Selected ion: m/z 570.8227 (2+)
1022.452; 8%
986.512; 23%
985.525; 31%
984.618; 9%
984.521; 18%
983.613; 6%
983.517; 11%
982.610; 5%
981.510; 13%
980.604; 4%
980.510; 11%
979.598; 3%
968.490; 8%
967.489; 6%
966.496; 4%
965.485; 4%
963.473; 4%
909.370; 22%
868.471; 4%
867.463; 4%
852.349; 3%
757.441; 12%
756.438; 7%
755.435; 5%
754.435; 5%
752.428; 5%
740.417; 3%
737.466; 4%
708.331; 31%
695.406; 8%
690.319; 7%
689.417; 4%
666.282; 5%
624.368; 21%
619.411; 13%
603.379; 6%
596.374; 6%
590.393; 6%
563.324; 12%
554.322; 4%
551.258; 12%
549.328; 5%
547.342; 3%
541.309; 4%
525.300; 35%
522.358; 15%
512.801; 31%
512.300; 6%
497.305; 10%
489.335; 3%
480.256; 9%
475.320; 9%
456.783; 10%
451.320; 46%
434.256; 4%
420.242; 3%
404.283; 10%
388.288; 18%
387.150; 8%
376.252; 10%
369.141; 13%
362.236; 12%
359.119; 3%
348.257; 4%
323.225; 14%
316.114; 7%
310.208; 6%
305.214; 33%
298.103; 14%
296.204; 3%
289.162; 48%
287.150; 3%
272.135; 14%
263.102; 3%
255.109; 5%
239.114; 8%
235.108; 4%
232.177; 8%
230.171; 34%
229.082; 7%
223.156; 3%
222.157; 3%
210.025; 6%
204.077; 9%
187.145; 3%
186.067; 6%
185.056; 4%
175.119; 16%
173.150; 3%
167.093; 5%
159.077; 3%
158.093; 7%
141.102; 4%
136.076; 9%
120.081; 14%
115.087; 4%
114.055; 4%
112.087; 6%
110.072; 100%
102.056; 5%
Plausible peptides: {"[+42.0106]-ADSAFRK[+304.2071]": 0.90}
Modifications: acetylation on the N-terminus and a TMTpro tag on K7
Molecular formula: C44[13C]7H82N12[15N]2O15
Error: +4.3 ppm
Share of listed intensity explained: 17%
Neutral mass: 1139.631 Da
Marked peaks:
m/z 451.320: y1
m/z 305.214: cleaved tag
m/z 298.103: b3-H2O
m/z 120.081: imm F
m/z 369.141: b4-H2O
m/z 456.783: y5++
m/z 387.150: b4
m/z 316.114: b3
m/z 690.319: b6
m/z 229.082: b2
m/z 590.393: y2-NH3
m/z 112.087: imm R-NH3
m/z 737.466: y3-NH3
m/z 114.055: b1

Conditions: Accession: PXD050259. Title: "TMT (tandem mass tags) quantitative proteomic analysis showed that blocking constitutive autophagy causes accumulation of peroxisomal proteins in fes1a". Taxon: Arabidopsis thaliana. Experimental condition: material: seedlings; medium: MS solid medium. Digestion of the proteins employed trypsin. Acquired on Q Exactive HF with HCD.